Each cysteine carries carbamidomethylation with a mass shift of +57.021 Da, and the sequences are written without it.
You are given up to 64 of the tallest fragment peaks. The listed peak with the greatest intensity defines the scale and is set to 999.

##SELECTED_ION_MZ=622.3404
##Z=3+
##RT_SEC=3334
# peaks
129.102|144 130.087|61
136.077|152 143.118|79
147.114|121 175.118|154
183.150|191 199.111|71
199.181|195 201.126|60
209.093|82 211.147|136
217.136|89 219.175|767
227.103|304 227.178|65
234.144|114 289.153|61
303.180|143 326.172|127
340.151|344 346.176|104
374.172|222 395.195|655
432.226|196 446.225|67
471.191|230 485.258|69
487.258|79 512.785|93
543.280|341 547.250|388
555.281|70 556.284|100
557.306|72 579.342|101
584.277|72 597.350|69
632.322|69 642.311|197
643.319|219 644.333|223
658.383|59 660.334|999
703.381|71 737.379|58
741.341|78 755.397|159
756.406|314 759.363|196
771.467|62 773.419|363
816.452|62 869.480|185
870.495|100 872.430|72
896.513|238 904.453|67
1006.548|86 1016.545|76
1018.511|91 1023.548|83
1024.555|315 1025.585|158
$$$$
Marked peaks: 147.114 -> y(1); 234.144 -> y(2); 446.225 -> y(4); 543.280 -> y(5); 644.333 -> y(6); 759.363 -> y(7); 872.430 -> y(8); 211.147 -> b(2); 597.350 -> b(6); 896.513 -> b(9); 129.102 -> y(1)-H2O; 130.087 -> y(1)-NH3; 741.341 -> y(7)-H2O; 579.342 -> b(6)-H2O; 183.150 -> a(2)
Top hit: IPIVSSLADPLDTPPDSK - 99%
Share of listed intensity explained: 20%
Bonds covered: 10 of 17
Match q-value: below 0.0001
Order not shown by the fragments: I1-P2, I3-S6, L7-D9, P15-D16

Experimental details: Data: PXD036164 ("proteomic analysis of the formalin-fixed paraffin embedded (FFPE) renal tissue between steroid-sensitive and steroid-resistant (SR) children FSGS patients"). The sample is from Homo sapiens. Recorded for this sample: material: kidney biopsy, formalin-fixed paraffin-embedded; clinical group: focal segmental glomerulosclerosis (children). The protein sample was treated with trypsin for digestion. Acquisition: HCD on Q Exactive HF.